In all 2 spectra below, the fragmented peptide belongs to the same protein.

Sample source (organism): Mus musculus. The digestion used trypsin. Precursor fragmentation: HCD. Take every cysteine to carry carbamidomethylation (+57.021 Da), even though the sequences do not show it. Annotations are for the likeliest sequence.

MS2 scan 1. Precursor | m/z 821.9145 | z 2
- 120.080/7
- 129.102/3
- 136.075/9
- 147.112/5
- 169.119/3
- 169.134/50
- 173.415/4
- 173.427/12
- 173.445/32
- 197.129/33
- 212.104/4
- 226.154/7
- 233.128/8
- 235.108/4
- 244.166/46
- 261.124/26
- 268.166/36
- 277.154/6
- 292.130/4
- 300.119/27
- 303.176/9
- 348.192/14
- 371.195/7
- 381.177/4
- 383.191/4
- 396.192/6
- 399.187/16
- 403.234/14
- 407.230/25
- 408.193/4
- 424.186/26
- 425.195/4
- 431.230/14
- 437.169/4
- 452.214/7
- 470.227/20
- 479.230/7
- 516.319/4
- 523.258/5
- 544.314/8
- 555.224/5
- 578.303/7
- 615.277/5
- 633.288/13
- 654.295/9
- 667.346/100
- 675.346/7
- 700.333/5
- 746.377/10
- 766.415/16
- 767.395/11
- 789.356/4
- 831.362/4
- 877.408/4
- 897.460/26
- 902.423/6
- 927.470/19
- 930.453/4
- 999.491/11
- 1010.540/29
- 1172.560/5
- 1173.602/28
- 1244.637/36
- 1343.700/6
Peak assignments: 147.112 = y1, 244.166 = y2, 407.230 = y3, 667.346 = y5, 766.415 = y6, 897.460 = y7, 1010.540 = y8, 1173.602 = y9, 1244.637 = y10, 1343.700 = y11, 300.119 = b3, 399.187 = b4, 470.227 = b5, 633.288 = b6, 746.377 = b7, 877.408 = b8, 129.102 = y1-18, 226.154 = y2-18, 381.177 = b4-18, 452.214 = b5-18, 615.277 = b6-18, 371.195 = a4, 169.134 = int PV-28, 197.129 = int PV, 233.128 = int PY-28, 235.108 = int AY, 261.124 = int PY, 268.166 = int PVA, 277.154 = int YL, 348.192 = int AYL, 383.191 = int DPVA, 408.193 = int YLM, 424.186 = int PYY, 431.230 = int PVAY, 479.230 = int AYLM, 523.258 = int VPYY, 544.314 = int PVAYL, 136.075 = Imm-Y
Likeliest peptide: SDPVAYLMVPYYPK - confident, 99%

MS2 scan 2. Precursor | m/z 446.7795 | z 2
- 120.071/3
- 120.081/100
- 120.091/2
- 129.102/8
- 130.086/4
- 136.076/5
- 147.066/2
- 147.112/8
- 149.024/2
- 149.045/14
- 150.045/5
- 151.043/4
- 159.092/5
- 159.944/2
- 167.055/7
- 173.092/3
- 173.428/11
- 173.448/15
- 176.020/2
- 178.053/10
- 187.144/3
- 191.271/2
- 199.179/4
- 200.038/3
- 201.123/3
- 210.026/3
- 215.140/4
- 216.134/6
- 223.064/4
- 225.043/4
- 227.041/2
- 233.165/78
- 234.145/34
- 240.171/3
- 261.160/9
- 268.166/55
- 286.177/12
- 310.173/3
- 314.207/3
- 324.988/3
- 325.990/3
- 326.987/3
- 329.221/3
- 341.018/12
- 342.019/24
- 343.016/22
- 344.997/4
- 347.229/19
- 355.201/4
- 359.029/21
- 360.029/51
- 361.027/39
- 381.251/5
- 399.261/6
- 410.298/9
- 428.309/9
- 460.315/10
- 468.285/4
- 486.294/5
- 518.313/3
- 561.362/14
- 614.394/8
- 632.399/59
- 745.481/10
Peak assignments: 147.112 = y1, 234.145 = y2, 347.229 = y3, 460.315 = y4, 561.362 = y5, 632.399 = y6, 745.481 = y7, 261.160 = b2, 129.102 = y1-18, 130.086 = y1-17, 216.134 = y2-18, 329.221 = y3-18, 614.394 = y6-18, 233.165 = a2, 173.092 = int AT, 187.144 = int TL-28, 201.123 = int LS, 215.140 = int TL, 268.166 = int IAT-18, 286.177 = int IAT, 314.207 = int LLS, 399.261 = int IATL, 120.081 = Imm-F
Likeliest peptide: FIATLLSK - confident, 99%

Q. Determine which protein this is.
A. Serine/threonine-protein kinase 31 (Stk31, Q99MW1).

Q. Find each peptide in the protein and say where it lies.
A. FIATLLSK (599-606), SDPVAYLMVPYYPK (802-815).

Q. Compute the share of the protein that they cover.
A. 22 of its 1018 residues (2%).